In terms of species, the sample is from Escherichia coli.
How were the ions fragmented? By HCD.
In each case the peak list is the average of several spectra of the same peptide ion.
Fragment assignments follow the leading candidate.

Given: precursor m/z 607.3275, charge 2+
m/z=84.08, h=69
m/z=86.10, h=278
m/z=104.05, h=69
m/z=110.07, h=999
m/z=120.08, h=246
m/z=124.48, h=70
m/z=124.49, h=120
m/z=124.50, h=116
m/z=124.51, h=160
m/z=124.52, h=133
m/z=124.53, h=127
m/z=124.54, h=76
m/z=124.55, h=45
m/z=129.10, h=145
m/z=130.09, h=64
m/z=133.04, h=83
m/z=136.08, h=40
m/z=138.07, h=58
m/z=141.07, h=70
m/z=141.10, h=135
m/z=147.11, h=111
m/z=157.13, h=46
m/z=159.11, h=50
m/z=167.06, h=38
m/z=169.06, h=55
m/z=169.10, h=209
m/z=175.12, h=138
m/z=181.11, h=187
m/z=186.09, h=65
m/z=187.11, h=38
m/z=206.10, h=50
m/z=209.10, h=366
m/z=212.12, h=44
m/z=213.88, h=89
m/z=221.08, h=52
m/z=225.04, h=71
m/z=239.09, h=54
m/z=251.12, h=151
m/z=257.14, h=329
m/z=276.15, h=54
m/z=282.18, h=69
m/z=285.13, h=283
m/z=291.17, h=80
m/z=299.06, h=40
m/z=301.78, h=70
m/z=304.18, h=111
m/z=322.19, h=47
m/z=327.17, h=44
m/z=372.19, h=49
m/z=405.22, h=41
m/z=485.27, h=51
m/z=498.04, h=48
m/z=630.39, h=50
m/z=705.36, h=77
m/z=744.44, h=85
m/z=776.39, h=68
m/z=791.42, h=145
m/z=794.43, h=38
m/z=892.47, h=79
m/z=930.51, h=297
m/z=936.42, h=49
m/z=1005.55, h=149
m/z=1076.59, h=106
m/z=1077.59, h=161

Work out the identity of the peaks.
86.10  Imm-L/I
110.07  Imm-H
120.08  Imm-F
175.12  y1
181.11  a2
209.10  b2
304.18  b3-H2O
322.19  b3
327.17  int TPQ
405.22  b4-H2O
791.42  y6
892.47  y7
1005.55  y8
1076.59  y9

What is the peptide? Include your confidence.
HALTPQFFPR
Assignment confidence: 0.99